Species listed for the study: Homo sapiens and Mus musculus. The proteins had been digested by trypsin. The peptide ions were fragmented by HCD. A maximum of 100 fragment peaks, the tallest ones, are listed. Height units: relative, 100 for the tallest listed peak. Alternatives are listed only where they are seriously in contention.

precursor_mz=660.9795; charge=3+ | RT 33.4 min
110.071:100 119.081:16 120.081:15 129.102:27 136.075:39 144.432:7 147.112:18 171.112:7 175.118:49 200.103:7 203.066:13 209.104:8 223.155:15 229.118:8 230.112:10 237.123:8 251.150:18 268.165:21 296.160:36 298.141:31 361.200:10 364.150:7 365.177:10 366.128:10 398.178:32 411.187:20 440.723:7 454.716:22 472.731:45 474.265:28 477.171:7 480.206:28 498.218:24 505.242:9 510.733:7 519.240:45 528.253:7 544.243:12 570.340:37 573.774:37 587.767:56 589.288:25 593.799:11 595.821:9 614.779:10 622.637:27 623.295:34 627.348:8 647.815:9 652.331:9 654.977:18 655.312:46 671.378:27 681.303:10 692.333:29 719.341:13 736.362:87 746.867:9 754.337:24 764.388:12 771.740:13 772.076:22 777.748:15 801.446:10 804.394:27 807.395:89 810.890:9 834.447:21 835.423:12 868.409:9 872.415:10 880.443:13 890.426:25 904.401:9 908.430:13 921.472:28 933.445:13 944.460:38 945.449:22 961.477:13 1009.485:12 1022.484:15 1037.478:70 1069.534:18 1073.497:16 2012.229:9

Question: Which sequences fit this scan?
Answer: DSNARHNLEHAFDVAER 0.99

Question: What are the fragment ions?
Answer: immonium H at 110.071, immonium F at 120.081, int. VA at 171.112, y1 at 175.118, b2 at 203.066, int. HA at 209.104, b7^2+ at 398.178, b8^2+ at 454.716, y8^2+ at 472.731, y4 at 474.265, b9-NH3^2+ at 510.733, b9^2+ at 519.240, y9-H2O^2+ at 528.253, b5 at 544.243, b10^2+ at 587.767, y5 at 589.288, y10^2+ at 593.799, b11-NH3^2+ at 614.779, y16^3+ at 622.637, b11^2+ at 623.295, p-H2O^3+ at 654.977, p-NH3^3+ at 655.312, b6 at 681.303, y12^2+ at 719.341, y6 at 736.362, b13^2+ at 754.337, y7 at 807.395, b8-H2O at 890.426, b8 at 908.430, y16^2+ at 933.445, y8 at 944.460, b9 at 1037.478, y9 at 1073.497
Probable second peptide in the scan: KNNTYAPTATSYTPNLAR, charge 3, m/z 661.67; its peaks: y6 at 671.378, b6 at 692.333, y7 at 834.447, y8 at 921.472